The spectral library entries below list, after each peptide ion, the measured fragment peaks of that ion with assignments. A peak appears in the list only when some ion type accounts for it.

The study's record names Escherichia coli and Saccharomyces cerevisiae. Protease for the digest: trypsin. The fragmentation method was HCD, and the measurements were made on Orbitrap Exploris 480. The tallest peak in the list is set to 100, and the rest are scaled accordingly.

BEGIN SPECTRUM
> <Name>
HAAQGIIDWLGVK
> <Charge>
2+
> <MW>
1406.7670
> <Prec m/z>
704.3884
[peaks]
m/z=129.102 abundance=16 assignment=y1-H2O
m/z=130.087 abundance=13 assignment=y1-NH3
m/z=147.113 abundance=23 assignment=y1
m/z=159.092 abundance=24 assignment=immonium W
m/z=181.108 abundance=45 assignment=a2
m/z=209.103 abundance=100 assignment=b2
m/z=262.129 abundance=18 assignment=b3-H2O
m/z=280.142 abundance=13 assignment=b3
m/z=303.203 abundance=21 assignment=y3
m/z=408.198 abundance=8 assignment=b4
m/z=416.288 abundance=13 assignment=y4
m/z=465.221 abundance=7 assignment=b5
m/z=578.303 abundance=14 assignment=b6
m/z=602.362 abundance=24 assignment=y5
m/z=691.395 abundance=7 assignment=b7
m/z=695.388 abundance=9 assignment=precursor-H2O^2
m/z=695.882 abundance=11 assignment=precursor-NH3^2
m/z=717.389 abundance=9 assignment=y6
m/z=806.414 abundance=26 assignment=b8
m/z=830.479 abundance=12 assignment=y7
m/z=992.491 abundance=12 assignment=b9
m/z=1000.585 abundance=16 assignment=y9
m/z=1111.622 abundance=7 assignment=y10-NH3
m/z=1128.638 abundance=7 assignment=y10
m/z=1162.599 abundance=10 assignment=b11
m/z=1199.682 abundance=38 assignment=y11
m/z=1270.717 abundance=14 assignment=y12
END SPECTRUM
Estimated probability: 99%

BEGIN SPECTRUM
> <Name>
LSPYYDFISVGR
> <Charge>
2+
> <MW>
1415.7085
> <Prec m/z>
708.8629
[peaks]
m/z=120.081 abundance=32 assignment=immonium F
m/z=136.076 abundance=30 assignment=immonium Y
m/z=173.129 abundance=32 assignment=a2
m/z=175.120 abundance=34 assignment=y1
m/z=201.124 abundance=21 assignment=b2
m/z=233.128 abundance=87 assignment=int(PY-CO)
m/z=261.124 abundance=41 assignment=int(PY)
m/z=418.242 abundance=27 assignment=y4
m/z=531.325 abundance=14 assignment=y5
m/z=539.216 abundance=13 assignment=int(PYYD)
m/z=608.802 abundance=29 assignment=y10^2
m/z=678.400 abundance=43 assignment=y6
m/z=793.417 abundance=63 assignment=y7
m/z=956.482 abundance=100 assignment=y8
m/z=1119.555 abundance=61 assignment=y9
m/z=1216.593 abundance=31 assignment=y10
END SPECTRUM
Estimated probability: 99%

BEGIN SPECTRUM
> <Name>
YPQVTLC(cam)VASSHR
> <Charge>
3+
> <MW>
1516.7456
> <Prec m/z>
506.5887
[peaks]
m/z=133.043 abundance=54 assignment=immonium C(cam)
m/z=136.076 abundance=42 assignment=immonium Y
m/z=175.118 abundance=25 assignment=y1
m/z=226.119 abundance=20 assignment=int(PQ)
m/z=243.625 abundance=10 assignment=y4^2
m/z=279.142 abundance=12 assignment=y5^2
m/z=312.179 abundance=5 assignment=y2
m/z=325.187 abundance=19 assignment=int(PQV)
m/z=399.210 abundance=15 assignment=y3
m/z=426.231 abundance=7 assignment=int(PQVT)
m/z=452.236 abundance=8 assignment=y12^3
m/z=486.241 abundance=71 assignment=y4
m/z=557.278 abundance=100 assignment=y5
m/z=571.287 abundance=6 assignment=b5-H2O
m/z=589.295 abundance=12 assignment=b5
m/z=656.347 abundance=33 assignment=y6
m/z=674.388 abundance=5 assignment=a6
m/z=684.367 abundance=6 assignment=b6-H2O
m/z=685.362 abundance=7 assignment=b6-NH3
m/z=699.345 abundance=6 assignment=int(PQVTLC(cam))
m/z=702.379 abundance=17 assignment=b6
m/z=816.379 abundance=19 assignment=y7
m/z=862.409 abundance=10 assignment=b7
m/z=1030.513 abundance=7 assignment=y9
m/z=1129.573 abundance=5 assignment=y10
END SPECTRUM
Estimated probability: 99%

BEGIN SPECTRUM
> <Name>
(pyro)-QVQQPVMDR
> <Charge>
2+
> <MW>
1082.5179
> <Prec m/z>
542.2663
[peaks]
m/z=175.119 abundance=30 assignment=y1
m/z=183.113 abundance=35 assignment=a2
m/z=197.129 abundance=11 assignment=int(PV)
m/z=211.107 abundance=13 assignment=b2
m/z=309.158 abundance=12 assignment=y5^2
m/z=339.167 abundance=45 assignment=b3
m/z=421.186 abundance=27 assignment=y3
m/z=617.307 abundance=100 assignment=y5
m/z=745.367 abundance=17 assignment=y6
END SPECTRUM
Estimated probability: 99%